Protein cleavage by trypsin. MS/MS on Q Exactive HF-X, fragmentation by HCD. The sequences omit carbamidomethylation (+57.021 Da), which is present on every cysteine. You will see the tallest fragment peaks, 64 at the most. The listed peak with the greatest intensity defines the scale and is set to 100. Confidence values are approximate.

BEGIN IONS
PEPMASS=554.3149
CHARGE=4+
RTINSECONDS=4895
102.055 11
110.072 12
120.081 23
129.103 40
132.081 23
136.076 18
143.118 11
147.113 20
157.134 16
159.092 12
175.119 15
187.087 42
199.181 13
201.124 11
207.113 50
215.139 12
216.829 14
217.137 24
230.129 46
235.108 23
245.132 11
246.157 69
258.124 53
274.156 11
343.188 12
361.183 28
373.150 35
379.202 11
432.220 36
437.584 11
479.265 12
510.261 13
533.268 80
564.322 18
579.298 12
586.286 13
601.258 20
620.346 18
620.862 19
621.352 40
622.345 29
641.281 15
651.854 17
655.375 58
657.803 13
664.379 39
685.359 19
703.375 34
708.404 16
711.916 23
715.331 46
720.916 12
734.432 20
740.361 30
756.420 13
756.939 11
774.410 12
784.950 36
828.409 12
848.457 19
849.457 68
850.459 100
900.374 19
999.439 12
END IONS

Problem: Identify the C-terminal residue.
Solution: R (arginine).

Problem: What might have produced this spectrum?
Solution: KILHVDNHIGISIAGLTADAR
Match probability: 99%
Competing matches: none close

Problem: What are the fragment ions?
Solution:
175.119	y1
246.157	y2
361.183	y3
432.220	y4
533.268	y5
703.375	y7
774.410	y8
479.265	b8^2+
564.322	b10^2+
620.862	b11^2+
664.379	b12^2+
720.916	b13^2+
784.950	b15^2+
685.359	y7-H2O
343.188	y7-H2O^2+
655.375	b12-H2O^2+
711.916	b13-H2O^2+
110.072	imm. H
Probable co-eluting peptide: AWDIAVATMK (2+), giving y1 147.113, b2 258.124, b3 373.150, y3 379.202, y6 620.346, y8 848.457